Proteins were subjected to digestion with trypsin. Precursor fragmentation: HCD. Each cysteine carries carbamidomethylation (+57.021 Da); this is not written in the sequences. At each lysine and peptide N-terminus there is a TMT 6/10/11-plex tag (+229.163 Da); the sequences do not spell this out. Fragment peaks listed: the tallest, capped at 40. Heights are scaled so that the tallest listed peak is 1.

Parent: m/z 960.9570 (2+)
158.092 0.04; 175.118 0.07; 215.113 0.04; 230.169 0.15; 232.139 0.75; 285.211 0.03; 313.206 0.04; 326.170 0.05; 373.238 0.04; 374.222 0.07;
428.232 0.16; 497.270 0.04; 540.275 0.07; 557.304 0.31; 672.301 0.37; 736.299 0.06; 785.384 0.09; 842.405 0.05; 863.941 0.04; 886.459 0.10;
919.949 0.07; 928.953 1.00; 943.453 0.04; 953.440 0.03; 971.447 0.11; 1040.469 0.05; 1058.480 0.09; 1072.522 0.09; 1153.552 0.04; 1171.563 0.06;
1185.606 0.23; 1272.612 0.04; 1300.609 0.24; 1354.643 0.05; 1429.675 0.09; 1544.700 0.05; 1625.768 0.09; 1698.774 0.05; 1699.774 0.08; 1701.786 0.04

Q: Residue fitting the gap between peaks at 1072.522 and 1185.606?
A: Difference 113.084, in line with leucine or isoleucine (L/I) (residue mass 113.084).

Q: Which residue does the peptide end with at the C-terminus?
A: R, arginine.

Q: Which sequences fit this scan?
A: M(ox)DEDIGESLEPLDGR
P(correct): 99%
Alternatives: none in contention

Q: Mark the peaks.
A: {"y1": 175.118, "y2": 232.139, "y5": 557.304, "y8": 886.459, "y10": 1072.522, "y11": 1185.606, "y13": 1429.675, "y14": 1544.700, "b4": 736.299, "y1-NH3": 158.092, "y2-NH3": 215.113, "y5-NH3": 540.275, "b2-CH4SO": 428.232, "b4-CH4SO": 672.301, "b5-CH4SO": 785.384, "b6-CH4SO": 842.405, "b7-CH4SO": 971.447, "b8-CH4SO": 1058.480, "b9-CH4SO": 1171.563, "b10-CH4SO": 1300.609, "b13-CH4SO": 1625.768, "parent-CH4SO^2+": 928.953, "int PLD": 326.170, "intact tag": 230.169}

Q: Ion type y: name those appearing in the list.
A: y1, y2, y5, y8, y10, y11, y13 and y14.

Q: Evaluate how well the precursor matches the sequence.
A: The calculated m/z is 960.9565, so the error is +0.5 ppm.

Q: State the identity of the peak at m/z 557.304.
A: The ion y5 accounts for m/z 557.304: the last 5 residues (PLDGR), charge 1+.

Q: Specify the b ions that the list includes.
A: b4.